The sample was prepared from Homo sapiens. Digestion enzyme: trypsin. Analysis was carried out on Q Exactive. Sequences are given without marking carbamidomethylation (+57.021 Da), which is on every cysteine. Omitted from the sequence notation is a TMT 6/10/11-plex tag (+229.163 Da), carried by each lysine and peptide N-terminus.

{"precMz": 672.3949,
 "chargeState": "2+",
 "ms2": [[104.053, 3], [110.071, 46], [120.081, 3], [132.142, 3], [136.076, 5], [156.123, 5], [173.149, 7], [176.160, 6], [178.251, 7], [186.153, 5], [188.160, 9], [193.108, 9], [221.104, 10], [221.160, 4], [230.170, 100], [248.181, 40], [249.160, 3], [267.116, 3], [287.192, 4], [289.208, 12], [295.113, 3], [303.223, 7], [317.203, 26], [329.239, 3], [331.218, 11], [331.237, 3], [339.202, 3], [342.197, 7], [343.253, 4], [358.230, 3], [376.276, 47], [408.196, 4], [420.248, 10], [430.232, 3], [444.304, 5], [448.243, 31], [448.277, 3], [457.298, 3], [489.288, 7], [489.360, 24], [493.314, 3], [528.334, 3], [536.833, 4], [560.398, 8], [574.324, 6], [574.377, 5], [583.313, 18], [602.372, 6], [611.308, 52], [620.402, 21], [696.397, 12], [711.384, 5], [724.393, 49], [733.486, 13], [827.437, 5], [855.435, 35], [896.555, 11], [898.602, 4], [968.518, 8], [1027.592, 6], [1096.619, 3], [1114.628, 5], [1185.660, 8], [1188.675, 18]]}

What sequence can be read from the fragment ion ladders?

For the precursor at m/z 672.3949 in charge state 2+, the neutral mass is 1342.775 Da.

In the y series, reading runs from the C-terminus and begins at water plus a proton (19.018):
y1 376.276: +357.258 = K(+229.16)
y2 489.360: +113.084 = L/I
y3 620.402: +131.042 = M
y4 733.486: +113.084 = L/I
y5 896.555: +163.069 = Y
y6 1027.592: +131.037 = M
Beyond the last y ion, up to the whole peptide (MH+): 316.19 = S with the terminal +229.16

Beginning at a proton (1.007), read the b ions from the N-terminus:
b1 317.203: +316.196 = S with the terminal +229.16
b2 448.243: +131.040 = M
b3 611.308: +163.065 = Y
b4 724.393: +113.085 = L/I
b5 855.435: +131.042 = M
b6 968.518: +113.083 = L/I
What is left from the last b ion to MH+ less water: 357.25 = K(+229.16)

Calculated mass 1342.776 Da; matched peptide SMYLMIK. The mass differences alone cannot distinguish L from I.

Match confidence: 99%
Peak assignments:
376.276,y(1)
489.360,y(2)
620.402,y(3)
733.486,y(4)
896.555,y(5)
1027.592,y(6)
317.203,b(1)
448.243,b(2)
611.308,b(3)
724.393,b(4)
855.435,b(5)
968.518,b(6)
430.232,b(2)-H2O
289.208,a(1)
420.248,a(2)
583.313,a(3)
696.397,a(4)
827.437,a(5)
267.116,int(MY-CO)
295.113,int(MY)
408.196,int(MYL)
104.053,immonium M
136.076,immonium Y
230.170,whole tag